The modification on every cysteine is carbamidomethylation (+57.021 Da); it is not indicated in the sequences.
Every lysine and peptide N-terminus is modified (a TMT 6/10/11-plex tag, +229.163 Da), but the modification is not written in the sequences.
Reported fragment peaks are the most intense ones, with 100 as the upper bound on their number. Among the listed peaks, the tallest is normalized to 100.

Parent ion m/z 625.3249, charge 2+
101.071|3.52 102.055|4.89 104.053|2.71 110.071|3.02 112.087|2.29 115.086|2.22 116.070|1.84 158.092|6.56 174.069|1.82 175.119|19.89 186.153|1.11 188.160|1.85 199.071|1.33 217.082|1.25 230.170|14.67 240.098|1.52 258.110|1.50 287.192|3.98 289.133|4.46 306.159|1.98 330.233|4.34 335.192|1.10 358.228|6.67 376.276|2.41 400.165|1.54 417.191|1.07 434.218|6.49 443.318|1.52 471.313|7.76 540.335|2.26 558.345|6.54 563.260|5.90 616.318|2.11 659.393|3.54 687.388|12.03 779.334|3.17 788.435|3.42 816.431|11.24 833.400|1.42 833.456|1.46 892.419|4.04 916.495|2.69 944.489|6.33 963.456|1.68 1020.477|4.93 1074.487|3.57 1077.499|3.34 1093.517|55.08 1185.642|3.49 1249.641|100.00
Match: GALSEEQMR
ID confidence: 0.99
Next best: none found
PTMs: only the fixed ones
Theoretical neutral mass: 1248.6335 Da
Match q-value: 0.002
Observed mass: 1248.635 Da
Order taken from the database: none
Peak annotations:
175.12,y1
306.16,y2
434.22,y3
563.26,y4
779.33,y6
892.42,y7
963.46,y8
287.19,b1
358.23,b2
471.31,b3
558.35,b4
687.39,b5
816.43,b6
944.49,b7
158.09,y1-NH3
289.13,y2-NH3
417.19,y3-NH3
540.34,b4-H2O
330.23,a2
443.32,a3
659.39,a5
788.44,a6
916.50,a7
616.32,p-H2O 2+
1249.64,p
101.07,imm(Q)
102.06,imm(E)
104.05,imm(M)
112.09,imm(R-NH3)
230.17,tag ion

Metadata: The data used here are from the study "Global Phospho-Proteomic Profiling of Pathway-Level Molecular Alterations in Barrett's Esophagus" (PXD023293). Source species: Homo sapiens. Conditions of this sample: material: esophageal biopsy; multiplexed: Barrett's esophagus, paired adjacent normal and non-Barrett's control biopsies. Protease: trypsin. These spectra were measured on Q Exactive HF-X. Note that fragments of known charge are reported as if singly charged.